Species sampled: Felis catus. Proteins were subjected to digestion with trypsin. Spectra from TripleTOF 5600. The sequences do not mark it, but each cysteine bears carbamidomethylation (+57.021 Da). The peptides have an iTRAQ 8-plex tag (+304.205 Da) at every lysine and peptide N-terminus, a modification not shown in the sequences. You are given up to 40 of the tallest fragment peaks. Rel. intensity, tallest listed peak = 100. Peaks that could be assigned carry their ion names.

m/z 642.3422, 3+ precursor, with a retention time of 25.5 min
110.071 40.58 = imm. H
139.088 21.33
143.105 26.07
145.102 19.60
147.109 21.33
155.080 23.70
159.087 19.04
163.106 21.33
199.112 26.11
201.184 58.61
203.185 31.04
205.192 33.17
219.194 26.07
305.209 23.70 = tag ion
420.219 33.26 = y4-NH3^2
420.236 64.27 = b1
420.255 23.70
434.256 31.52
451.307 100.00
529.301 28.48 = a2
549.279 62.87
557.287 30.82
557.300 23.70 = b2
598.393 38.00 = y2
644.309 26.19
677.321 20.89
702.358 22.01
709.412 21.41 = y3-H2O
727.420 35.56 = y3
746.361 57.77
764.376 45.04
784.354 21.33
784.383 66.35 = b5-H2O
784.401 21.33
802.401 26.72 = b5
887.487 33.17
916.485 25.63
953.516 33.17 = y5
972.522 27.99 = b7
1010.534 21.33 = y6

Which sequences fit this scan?
DHSGTLGPEEFK, very strong, 99%